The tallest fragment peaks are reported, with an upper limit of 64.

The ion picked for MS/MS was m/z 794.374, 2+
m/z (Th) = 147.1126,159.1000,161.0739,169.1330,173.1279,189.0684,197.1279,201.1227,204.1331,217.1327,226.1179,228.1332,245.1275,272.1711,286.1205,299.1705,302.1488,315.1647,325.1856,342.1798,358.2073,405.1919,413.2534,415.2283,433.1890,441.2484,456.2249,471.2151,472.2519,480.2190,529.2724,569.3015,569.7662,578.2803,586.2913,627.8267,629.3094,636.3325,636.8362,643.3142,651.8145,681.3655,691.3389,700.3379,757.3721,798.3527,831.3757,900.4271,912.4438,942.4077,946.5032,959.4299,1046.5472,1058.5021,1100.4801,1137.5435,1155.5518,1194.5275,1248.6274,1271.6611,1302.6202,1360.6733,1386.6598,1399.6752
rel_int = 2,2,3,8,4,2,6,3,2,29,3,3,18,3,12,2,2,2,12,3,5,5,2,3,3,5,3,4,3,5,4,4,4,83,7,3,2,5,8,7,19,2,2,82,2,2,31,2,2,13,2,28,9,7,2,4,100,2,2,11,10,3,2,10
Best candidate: GMPFPVQMGGGGGGPGGK
Match confidence: confident
Formula: C68H106N20O20S2 | Calculated mass: 1586.7334 Da | Cleavages seen: 15 of 17 | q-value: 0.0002 | Residues whose order the peaks leave open: G1-M2, P15-G16
Marked peaks: {"147.11": "y1", "204.13": "y2", "358.21": "y4", "415.23": "y5", "472.25": "y6", "529.27": "y7", "586.29": "y8", "643.31": "y9", "700.34": "y10", "831.38": "y11", "959.43": "y12", "480.22": "y12^2", "1058.50": "y13", "1155.55": "y14", "578.28": "y14^2", "1302.62": "y15", "651.81": "y15^2", "1399.68": "y16", "189.07": "b2", "286.12": "b3", "433.19": "b4", "629.31": "b6", "757.37": "b7", "942.41": "y12-NH3", "569.77": "y14-NH3^2", "161.07": "a2", "405.19": "a4", "169.13": "int(PV-CO)", "197.13": "int(PV)", "217.13": "int(PF-CO)", "228.13": "int(VQ)", "245.13": "int(PF)", "325.19": "int(PVQ)", "342.18": "int(PFP)", "441.25": "int(PFPV)", "456.22": "int(PVQM)"}

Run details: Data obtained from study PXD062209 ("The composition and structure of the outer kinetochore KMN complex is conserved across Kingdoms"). Source organism: Arabidopsis thaliana. Conditions of this sample: material: cell suspension culture; extract: GSrhino affinity purification, on-bead digest. Cleaved with trypsin. Measurements were performed with Q Exactive as the instrument.